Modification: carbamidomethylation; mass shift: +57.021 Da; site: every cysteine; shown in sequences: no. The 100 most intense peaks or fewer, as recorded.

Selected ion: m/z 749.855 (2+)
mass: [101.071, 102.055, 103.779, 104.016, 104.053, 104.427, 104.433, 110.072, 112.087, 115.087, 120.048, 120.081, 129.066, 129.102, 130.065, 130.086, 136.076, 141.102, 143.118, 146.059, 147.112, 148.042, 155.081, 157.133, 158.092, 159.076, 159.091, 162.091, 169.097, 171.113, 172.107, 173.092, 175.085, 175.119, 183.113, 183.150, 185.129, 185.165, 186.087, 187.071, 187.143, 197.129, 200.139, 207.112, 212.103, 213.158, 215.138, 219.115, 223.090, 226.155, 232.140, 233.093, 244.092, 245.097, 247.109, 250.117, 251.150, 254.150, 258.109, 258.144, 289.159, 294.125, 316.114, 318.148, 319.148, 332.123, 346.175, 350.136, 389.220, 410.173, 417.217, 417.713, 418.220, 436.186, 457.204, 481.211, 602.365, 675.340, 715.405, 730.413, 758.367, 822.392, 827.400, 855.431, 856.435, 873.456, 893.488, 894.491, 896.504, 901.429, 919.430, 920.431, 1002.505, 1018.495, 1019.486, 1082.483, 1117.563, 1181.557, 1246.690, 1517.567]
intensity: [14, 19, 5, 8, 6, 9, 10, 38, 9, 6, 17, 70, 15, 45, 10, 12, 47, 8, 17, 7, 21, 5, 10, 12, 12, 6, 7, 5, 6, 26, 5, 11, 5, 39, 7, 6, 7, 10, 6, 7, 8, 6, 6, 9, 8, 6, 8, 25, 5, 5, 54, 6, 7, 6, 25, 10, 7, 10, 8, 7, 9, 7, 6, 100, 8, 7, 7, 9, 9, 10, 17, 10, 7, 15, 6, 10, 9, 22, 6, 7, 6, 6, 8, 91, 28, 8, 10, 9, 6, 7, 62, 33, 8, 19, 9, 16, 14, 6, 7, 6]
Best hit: GLM[Oxidation]VYPM[Oxidation]GGTIDGR
Probability correct: 0.99
Chemical formula: C63H103N17O21S2
Matched intensity: 46%
Bond coverage: 7 of 13
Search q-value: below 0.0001
Protein: Aminotransferase, class III (L490_3054, A0ABR4RB71)
Taxon: Bordetella bronchiseptica
Residues the ladder does not order: G1-L2, P6-M7, G8-D12
Assignments:
m/z 175.119: y1
m/z 232.140: y2
m/z 675.340: y7
m/z 919.430: y9
m/z 1082.483: y10
m/z 1181.557: y11
m/z 171.113: b2
m/z 318.148: b3
m/z 417.217: b4
m/z 158.092: y1-NH3
m/z 855.431: y9-CH4SO
m/z 1018.495: y10-CH4SO
m/z 1117.563: y11-CH4SO
m/z 254.150: b3-CH4SO
m/z 143.118: a2
m/z 389.220: a4
m/z 410.173: internal-M[Oxidation]VY
m/z 104.053: Imm-M
m/z 112.087: Imm-R-NH3
m/z 136.076: Imm-Y
m/z 319.148: b3 iso1
m/z 418.220: b4 iso1
m/z 856.435: y9-CH4SO iso1
m/z 920.431: y9 iso1

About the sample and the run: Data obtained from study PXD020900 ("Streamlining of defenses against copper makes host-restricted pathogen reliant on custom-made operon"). Organism(s): Bordetella bronchiseptica. Conditions of this sample: material: cells; medium: Stainer-Scholte medium. The digesting enzyme was trypsin. Instrument: Q Exactive.